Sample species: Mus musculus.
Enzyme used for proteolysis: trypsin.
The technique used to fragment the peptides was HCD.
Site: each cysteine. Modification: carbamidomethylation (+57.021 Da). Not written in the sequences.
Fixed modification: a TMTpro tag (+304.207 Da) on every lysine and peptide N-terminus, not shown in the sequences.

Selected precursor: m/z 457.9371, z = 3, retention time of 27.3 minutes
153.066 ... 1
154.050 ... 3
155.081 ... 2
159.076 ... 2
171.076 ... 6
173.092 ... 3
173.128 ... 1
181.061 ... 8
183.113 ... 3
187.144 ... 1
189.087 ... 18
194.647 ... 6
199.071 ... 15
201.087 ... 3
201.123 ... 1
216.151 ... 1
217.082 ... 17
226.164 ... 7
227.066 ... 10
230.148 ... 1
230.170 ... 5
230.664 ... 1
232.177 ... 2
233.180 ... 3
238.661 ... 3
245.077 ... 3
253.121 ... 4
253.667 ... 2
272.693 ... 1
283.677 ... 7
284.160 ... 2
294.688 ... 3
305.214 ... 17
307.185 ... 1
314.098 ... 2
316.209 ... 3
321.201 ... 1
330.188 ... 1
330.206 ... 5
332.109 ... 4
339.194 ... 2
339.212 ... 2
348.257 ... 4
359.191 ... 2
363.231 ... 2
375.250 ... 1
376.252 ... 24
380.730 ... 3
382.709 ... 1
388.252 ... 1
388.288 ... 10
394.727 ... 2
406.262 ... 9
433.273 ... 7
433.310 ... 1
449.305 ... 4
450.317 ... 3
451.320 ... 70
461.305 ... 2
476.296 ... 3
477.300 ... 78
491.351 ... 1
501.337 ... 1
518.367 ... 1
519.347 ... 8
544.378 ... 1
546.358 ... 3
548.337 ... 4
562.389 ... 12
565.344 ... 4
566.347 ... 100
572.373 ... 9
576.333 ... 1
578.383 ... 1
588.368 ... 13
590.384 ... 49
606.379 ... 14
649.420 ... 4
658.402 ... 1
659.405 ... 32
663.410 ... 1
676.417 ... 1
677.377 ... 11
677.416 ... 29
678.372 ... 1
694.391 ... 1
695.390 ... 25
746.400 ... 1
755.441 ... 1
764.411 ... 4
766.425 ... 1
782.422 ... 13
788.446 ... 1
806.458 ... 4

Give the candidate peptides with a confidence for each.
ATLSEDK
Match probability: 98%
Alternative assignments: none

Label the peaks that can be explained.
451.320 y1, 226.164 y1 2+, 566.347 y2, 283.677 y2 2+, 695.390 y3, 782.422 y4, 376.252 b1, 477.300 b2, 590.384 b3, 677.416 b4, 806.458 b5, 433.310 y1-H2O, 548.337 y2-H2O, 677.377 y3-H2O, 339.194 y3-H2O 2+, 764.411 y4-H2O, 382.709 y4-H2O 2+, 572.373 b3-H2O, 659.405 b4-H2O, 788.446 b5-H2O, 348.257 a1, 449.305 a2, 562.389 a3, 649.420 a4, 173.128 internal LS-CO, 183.113 internal LS-H2O, 189.087 internal SE-CO, 199.071 internal SE-H2O, 201.123 internal LS, 217.082 internal SE, 227.066 internal ED-H2O, 245.077 internal ED, 314.098 internal SED-H2O, 332.109 internal SED, 305.214 tag ion

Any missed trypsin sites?
No.